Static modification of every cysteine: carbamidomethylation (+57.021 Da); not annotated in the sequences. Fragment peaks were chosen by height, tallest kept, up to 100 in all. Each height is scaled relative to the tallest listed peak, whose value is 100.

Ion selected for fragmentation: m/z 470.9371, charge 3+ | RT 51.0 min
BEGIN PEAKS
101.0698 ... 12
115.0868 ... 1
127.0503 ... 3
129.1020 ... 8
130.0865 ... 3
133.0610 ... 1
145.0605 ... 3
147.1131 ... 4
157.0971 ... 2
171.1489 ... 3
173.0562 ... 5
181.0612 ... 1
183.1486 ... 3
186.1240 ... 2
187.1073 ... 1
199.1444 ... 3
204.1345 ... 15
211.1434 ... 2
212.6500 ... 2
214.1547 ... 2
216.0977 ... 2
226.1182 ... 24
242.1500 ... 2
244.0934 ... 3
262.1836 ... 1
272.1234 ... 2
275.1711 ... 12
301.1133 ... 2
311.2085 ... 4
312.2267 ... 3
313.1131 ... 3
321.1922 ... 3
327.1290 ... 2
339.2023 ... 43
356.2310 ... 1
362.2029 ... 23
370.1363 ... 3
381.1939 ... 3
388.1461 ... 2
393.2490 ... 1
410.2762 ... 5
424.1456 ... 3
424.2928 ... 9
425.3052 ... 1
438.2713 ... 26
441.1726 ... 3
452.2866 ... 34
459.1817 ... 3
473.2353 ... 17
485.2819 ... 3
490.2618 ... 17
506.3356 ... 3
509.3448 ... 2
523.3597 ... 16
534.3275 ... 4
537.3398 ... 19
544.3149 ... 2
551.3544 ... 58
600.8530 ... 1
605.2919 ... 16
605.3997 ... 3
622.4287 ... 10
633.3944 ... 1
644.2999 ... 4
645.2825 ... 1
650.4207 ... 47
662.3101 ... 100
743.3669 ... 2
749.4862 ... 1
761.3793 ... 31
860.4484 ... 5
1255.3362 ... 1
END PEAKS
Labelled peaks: 147.1131 y1+, 204.1345 y2+, 275.1711 y3+, 362.2029 y4+, 490.2618 y5+, 605.2919 y6+, 662.3101 y7+, 761.3793 y8+, 381.1939 y8++, 860.4484 y9+, 211.1434 b2+, 339.2023 b3+, 452.2866 b4+, 551.3544 b5+, 650.4207 b6+, 749.4862 b7+, 129.1020 y1-H2O+, 130.0865 y1-NH3+, 186.1240 y2-H2O+, 187.1073 y2-NH3+, 473.2353 y5-NH3+, 644.2999 y7-H2O+, 645.2825 y7-NH3+, 743.3669 y8-H2O+, 321.1922 b3-H2O+, 534.3275 b5-NH3+, 633.3944 b6-NH3+, 183.1486 a2+, 311.2085 a3+, 424.2928 a4+, 523.3597 a5+, 622.4287 a6+, 145.0605 int(GD-CO), 157.0971 int(VG), 171.1489 int(VV-CO), 173.0562 int(GD), 199.1444 int(VV), 214.1547 int(QI-CO), 216.0977 int(QS), 226.1182 int(PQ), 242.1500 int(QI), 244.0934 int(DQ), 272.1234 int(VGD), 301.1133 int(GDQ), 312.2267 int(IVV), 388.1461 int(GDQS), 438.2713 int(PQIV), 537.3398 int(PQIVV), 101.0698 Q immonium
Candidate peptides:
1. LPQIVVVGDQSAGK, 0.99
PTMs: none | Mass error: +1.2 ppm | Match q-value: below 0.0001 | From protein: Uncharacterized protein (SMACR_01469, A0A8S8ZTA1) | Location: 38-51 | Species: Sordaria macrospora | Measured neutral mass: 1409.789 Da | Stretches of unproven order: L1-P2

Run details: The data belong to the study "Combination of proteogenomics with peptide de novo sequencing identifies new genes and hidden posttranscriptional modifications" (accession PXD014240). The origin of the sample is Sordaria macrospora. Sample details: strain: R19027 (wild type); genotype: wild type; genome: PRJNA391581; material: mycelium; time: 7 days; medium: BMM liquid medium; method: trypsin digestion, pH 8. Peptides were generated by digestion with trypsin.